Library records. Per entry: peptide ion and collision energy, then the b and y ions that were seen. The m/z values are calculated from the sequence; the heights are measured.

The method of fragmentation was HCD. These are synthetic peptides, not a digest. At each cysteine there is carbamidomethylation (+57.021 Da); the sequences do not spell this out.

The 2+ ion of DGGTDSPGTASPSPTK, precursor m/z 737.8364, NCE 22
147.113	4 y1
173.056	3 b2
230.077	6 b3
331.125	18 b4
345.213	12 y3
446.152	23 b5
471.748	4 y10++
515.264	7 y11++
529.298	22 y5
533.184	45 b6
616.330	25 y6
623.302	9 y13++
630.237	3 b7
651.812	8 y14++
680.323	8 y15++
687.367	10 y7
788.306	5 b9
845.436	8 y9
859.343	13 b10
942.489	100 y10
946.375	11 b11
1029.521	32 y11
1130.460	4 b13
1144.548	20 y12

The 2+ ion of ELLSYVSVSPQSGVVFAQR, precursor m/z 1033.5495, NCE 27
175.119	4 y1
243.134	10 b2
303.178	4 y2
356.218	6 b3
374.215	8 y3
443.250	5 b4
521.283	14 y4
588.312	16 y11++
606.313	8 b5
620.352	9 y5
705.382	10 b6
776.441	4 y7
792.414	6 b7
863.473	5 y8
891.482	3 b8
978.514	4 b9
1088.585	80 y10
1175.617	100 y11
1274.685	20 y12
1361.717	62 y13
1460.786	21 y14
1623.849	7 y15
1710.881	4 y16

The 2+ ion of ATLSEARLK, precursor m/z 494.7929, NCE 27
147.113	6 y1
173.092	27 b2
260.197	4 y2
286.176	3 b3
308.692	1 y5++
352.208	7 y6++
365.198	1 b7++
373.208	5 b4
408.751	73 y7++
416.298	3 y3
459.274	37 y8++
487.335	23 y4
502.251	1 b5
616.378	25 y5
703.410	100 y6
729.389	4 b7
816.494	55 y7
842.473	8 b8
917.541	3 y8

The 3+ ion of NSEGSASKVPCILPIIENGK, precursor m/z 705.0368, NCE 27
147.113	5 y1
202.082	22 b2
331.125	14 b3
385.724	26 y7++
388.146	4 b4
442.266	11 y8++
447.220	4 y4
479.235	3 b10++
559.251	9 b11++
560.304	9 y5
615.793	12 b12++
627.350	29 y11++
672.335	8 b13++
673.388	6 y6
740.931	4 y13++
761.342	3 b8
770.441	100 y7
784.447	6 y14++
819.966	7 y15++
860.411	19 b9
863.482	8 y16++
883.525	19 y8
891.993	35 y17++
956.514	26 y18++
1000.030	3 y19++
1117.494	5 b11
1230.578	8 b12
1253.692	24 y11
1343.662	4 b13

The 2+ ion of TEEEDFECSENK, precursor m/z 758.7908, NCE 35
147.113	10 y1
231.098	100 b2
261.156	30 y2
360.140	19 b3
390.198	10 y3
477.230	34 y4
489.183	4 b4
604.210	4 b5
637.261	41 y5
766.304	32 y6
913.372	30 y7
1028.399	27 y8
1157.442	19 y9
1286.484	27 y10